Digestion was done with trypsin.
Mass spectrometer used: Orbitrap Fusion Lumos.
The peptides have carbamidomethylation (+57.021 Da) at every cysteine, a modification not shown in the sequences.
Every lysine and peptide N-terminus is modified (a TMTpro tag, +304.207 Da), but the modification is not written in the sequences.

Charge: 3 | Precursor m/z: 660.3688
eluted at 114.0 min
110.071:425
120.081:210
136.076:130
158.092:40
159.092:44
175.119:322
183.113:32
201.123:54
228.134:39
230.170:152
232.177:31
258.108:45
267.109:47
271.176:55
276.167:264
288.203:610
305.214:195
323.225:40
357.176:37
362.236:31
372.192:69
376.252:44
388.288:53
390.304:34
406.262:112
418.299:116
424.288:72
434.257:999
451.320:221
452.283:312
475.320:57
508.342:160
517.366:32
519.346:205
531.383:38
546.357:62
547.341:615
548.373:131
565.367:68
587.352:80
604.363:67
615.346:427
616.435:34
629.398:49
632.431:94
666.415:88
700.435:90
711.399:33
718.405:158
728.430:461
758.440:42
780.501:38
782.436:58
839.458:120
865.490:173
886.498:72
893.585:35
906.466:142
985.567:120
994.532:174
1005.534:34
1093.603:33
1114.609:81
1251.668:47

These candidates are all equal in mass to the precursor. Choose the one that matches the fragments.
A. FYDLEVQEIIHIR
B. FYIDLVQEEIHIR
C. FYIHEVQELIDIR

C: FYIHEVQELIDIR.

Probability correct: 0.99
Identified fragments: 175.119 -> y1, 288.203 -> y2, 629.398 -> y5, 758.440 -> y6, 886.498 -> y7, 985.567 -> y8, 1114.609 -> y9, 1251.668 -> y10, 452.283 -> b1, 615.346 -> b2, 728.430 -> b3, 865.490 -> b4, 994.532 -> b5, 1093.603 -> b6, 158.092 -> y1-NH3, 271.176 -> y2-NH3, 424.288 -> a1, 587.352 -> a2, 700.435 -> a3, 228.134 -> internal VQ, 258.108 -> internal QE, 267.109 -> internal HE, 357.176 -> internal EVQ, 110.071 -> immonium H, 120.081 -> immonium F, 136.076 -> immonium Y, 305.214 -> tag ion